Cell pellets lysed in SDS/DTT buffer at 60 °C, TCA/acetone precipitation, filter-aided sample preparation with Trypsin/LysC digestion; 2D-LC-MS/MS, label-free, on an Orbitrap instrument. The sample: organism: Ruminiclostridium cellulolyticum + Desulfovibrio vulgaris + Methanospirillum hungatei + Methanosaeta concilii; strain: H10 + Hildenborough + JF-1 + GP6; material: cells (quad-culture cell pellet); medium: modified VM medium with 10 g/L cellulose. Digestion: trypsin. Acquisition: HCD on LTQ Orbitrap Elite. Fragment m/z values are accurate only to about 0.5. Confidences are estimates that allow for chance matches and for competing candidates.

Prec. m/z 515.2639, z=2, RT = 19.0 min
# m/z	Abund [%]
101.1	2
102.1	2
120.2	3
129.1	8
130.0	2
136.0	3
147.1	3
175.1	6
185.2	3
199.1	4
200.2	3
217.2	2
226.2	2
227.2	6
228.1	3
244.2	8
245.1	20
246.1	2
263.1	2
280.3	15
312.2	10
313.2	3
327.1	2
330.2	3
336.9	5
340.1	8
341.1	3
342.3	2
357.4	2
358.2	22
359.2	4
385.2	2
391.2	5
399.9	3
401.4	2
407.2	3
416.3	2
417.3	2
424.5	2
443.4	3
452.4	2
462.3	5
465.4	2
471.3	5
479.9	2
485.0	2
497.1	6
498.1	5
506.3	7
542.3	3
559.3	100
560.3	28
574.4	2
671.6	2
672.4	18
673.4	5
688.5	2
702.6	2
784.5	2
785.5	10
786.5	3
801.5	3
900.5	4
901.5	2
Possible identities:
1. EDILPASER (99%)
Molecular formula: C43H72N12O17 | Precursor error: -0.6 ppm | Bond coverage: 7 of 8 | From protein: Alcohol acetyltransferase (Ccel_1210, B8I0J2) | Protein's organism: Ruminiclostridium cellulolyticum | Measured neutral mass: 1028.513 Da
Assignments: 175.1 y1 +R | 391.2 y3 +SE | 462.3 y4 +A | 559.3 y5 +P | 280.3 y5^2 | 672.4 y6 +L | 785.5 y7 +I | 900.5 y8 +D | 245.1 b2 +ED | 358.2 b3 +I | 471.3 b4 +L | 542.3 y5-17 | 227.2 b2-18 | 340.1 b3-18 | 217.2 a2 | 330.2 a3 | 359.2 b3 13C | 560.3 y5 13C | 673.4 y6 13C | 786.5 y7 13C | 901.5 y8 13C